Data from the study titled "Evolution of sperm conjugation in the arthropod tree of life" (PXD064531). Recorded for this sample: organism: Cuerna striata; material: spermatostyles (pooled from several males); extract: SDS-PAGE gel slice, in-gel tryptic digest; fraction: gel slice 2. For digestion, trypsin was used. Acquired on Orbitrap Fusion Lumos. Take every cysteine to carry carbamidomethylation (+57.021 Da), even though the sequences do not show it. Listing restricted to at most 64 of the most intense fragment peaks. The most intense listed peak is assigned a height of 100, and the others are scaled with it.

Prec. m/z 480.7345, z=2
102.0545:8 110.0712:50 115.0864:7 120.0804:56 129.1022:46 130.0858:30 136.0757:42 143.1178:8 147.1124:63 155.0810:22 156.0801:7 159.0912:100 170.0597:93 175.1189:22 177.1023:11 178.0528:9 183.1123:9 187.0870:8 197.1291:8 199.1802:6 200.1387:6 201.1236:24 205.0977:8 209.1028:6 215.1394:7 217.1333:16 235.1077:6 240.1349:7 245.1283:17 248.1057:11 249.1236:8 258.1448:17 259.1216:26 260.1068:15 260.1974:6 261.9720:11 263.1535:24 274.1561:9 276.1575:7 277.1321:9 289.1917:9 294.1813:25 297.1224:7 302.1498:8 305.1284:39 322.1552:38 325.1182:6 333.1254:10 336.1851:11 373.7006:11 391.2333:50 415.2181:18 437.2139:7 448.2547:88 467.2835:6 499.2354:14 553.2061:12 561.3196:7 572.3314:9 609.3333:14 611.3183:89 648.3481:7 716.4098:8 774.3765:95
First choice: WYYGPFK [0.99]
PTMs: none
Calculated mass: 959.4541 Da
Precursor error: +0.3 ppm
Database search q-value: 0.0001
Neutral mass: 959.454 Da
Fragment matches: imm W (159.09) | y6 (774.38) | y5 (611.32) | y4 (448.25) | y1 (147.11) | imm F (120.08) | y3 (391.23) | y1-H2O (129.10) | imm Y (136.08) | a2 (322.16) | y1-NH3 (130.09) | y2 (294.18) | int. GP (155.08) | int. PF (245.13) | int. PF-CO (217.13) | int. GPF (302.15)